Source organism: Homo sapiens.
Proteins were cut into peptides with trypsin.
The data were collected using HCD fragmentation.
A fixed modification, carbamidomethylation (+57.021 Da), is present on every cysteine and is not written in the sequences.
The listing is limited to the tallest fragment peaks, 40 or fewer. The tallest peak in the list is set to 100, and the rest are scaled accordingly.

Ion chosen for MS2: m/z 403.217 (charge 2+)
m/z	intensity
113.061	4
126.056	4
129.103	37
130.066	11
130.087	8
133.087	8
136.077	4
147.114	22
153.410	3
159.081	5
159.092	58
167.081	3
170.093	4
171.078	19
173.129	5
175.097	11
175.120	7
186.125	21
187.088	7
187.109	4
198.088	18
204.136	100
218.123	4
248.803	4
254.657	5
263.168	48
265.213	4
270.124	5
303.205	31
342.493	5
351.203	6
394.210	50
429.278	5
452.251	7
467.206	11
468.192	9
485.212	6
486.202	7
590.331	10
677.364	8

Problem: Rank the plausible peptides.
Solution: QSWTVGK (confidence 99%)

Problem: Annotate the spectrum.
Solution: y1 = 147.114 | y2 = 204.136 | y3 = 303.205 | y5 = 590.331 | y6 = 677.364 | y1-H2O = 129.103 | y1-NH3 = 130.087 | y2-H2O = 186.125 | y2-NH3 = 187.109 | b2-H2O = 198.088 | b4-H2O = 485.212 | b4-NH3 = 486.202 | parent-H2O²⁺ = 394.210 | Imm-W = 159.092

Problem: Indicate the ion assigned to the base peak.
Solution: The peak at m/z 204.136 comes from y2, that is, the last 2 residues (GK), charge 1+.

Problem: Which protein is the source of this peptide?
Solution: Mediator of RNA polymerase II transcription subunit 13 (MED13, Q9UHV7), residues 941 to 947.

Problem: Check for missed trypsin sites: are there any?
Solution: None present.

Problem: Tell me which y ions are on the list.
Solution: y1, y2, y3, y5 and y6.